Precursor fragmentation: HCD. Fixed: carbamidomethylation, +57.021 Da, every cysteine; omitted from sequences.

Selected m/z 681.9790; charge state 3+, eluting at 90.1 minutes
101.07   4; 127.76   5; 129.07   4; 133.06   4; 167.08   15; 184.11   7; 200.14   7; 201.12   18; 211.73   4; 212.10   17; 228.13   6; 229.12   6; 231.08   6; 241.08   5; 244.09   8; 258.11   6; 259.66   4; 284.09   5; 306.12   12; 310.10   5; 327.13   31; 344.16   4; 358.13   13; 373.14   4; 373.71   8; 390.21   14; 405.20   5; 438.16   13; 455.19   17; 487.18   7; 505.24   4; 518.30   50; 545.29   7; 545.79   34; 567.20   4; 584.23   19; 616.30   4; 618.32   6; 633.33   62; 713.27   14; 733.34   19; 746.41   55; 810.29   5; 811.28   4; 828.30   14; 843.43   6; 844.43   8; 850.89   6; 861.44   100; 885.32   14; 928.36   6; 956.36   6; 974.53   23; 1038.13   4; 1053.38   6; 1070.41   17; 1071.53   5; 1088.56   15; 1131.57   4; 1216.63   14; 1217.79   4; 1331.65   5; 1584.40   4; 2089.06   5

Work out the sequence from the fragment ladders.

Precursor: m/z 681.9790; charge: 3+; neutral mass: 2042.915 Da.

y ions in order from the C-terminus, measured from water plus a proton (19.018):
y ion 518.30: +499.28 = an unread stretch
y ion 633.33: +115.03 = D
y ion 746.41: +113.08 = L/I
y ion 861.44: +115.03 = D
y ion 974.53: +113.09 = L/I
y ion 1088.56: +114.03 = N
y ion 1216.63: +128.07 = a gap that fits Q, or A + G (order open)
y ion 1331.65: +115.02 = D
Beyond the last y ion, up to the whole peptide (MH+): 712.27 = an unread stretch

b-ion series, N-terminus onward, starting at 1.007 (a proton):
b2 212.10: +211.09 = a gap that fits N + P (order open)
b3 327.13: +115.03 = D
b4 455.19: +128.06 = Q
b5 584.23: +129.04 = E
b6 713.27: +129.04 = E
b7 828.30: +115.03 = D
b8 885.32: +57.02 = G
b9 956.36: +71.04 = A
b10 1070.41: +114.05 = N

That gives [211.09]DQEEDGANLDLD[499.28]; these steps do not settle the rest. Read L as L or I.

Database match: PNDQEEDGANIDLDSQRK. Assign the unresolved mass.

211.09 Da is PN, whose residues add up to 211.096.
499.28 Da is SQRK, whose residues add up to 499.287.
The peptide's calculated mass is 2042.914 Da.

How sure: high
Marked peaks:
ion	m/z
y4	518.30
y4++	259.66
y5	633.33
y6	746.41
y6++	373.71
y7	861.44
y8	974.53
y9	1088.56
y11	1216.63
y12	1331.65
b2	212.10
b3	327.13
b4	455.19
b5	584.23
b6	713.27
b7	828.30
b8	885.32
b9	956.36
b10	1070.41
y5-NH3	616.30
y7-H2O	843.43
y15-NH3++	850.89
b3-NH3	310.10
b4-NH3	438.16
b5-NH3	567.20
b7-H2O	810.29
b7-NH3	811.28
b10-NH3	1053.38
a2	184.11
a9	928.36
internal-GA	129.07
internal-NI-CO	200.14
internal-ID-CO	201.12
internal-NI	228.13
internal-ID	229.12
internal-DQ	244.09
internal-QE	258.11
internal-NDQ	358.13
internal-DQE	373.14
internal-NDQE	487.18
Imm-Q	101.07